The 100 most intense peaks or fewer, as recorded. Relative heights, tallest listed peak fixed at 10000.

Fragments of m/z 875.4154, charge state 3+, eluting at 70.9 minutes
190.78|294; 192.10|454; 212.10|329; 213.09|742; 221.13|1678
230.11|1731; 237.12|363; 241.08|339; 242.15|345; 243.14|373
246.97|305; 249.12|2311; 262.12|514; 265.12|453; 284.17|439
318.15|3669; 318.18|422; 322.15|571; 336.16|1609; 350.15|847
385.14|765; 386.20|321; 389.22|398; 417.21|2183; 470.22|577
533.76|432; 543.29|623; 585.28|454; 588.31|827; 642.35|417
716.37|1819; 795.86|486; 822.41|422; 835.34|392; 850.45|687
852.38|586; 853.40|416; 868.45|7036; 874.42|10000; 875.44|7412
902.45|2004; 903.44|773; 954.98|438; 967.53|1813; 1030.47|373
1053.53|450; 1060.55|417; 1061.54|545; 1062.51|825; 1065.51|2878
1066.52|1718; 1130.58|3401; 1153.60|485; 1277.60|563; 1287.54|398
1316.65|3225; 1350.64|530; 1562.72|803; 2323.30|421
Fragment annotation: y5 588.31, y6 +Q 716.37, y7 +W 902.45, y8 +Y 1065.51, y11 +DGI 1350.64, y13 +PD 1562.72, b2 +YT 265.12, b9 1062.51, y3-NH3 386.20, b7-NH3 835.34, a2 237.12, y7 13C 903.44, y8 13C 1066.52
Possible sequences: {"YTTDNKEPIPDDGIYWQANLDR": 0.90}
Modified residues: none
Molecular formula: C116H170N30O40
Matched intensity: 18%
Bonds covered: 7 of 21
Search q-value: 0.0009
Organism: Homo sapiens
Precursor neutral mass: 2623.224 Da
Order not fixed by the main ion series: Y1-T2, T3-I9, P10-D11, D12-I14, A18-R22

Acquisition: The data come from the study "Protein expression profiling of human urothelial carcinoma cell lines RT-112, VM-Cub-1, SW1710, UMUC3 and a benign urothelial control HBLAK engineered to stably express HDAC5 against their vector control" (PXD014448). Organism of origin: Homo sapiens. Digestion enzyme: trypsin. Instrument: Q Exactive, HCD.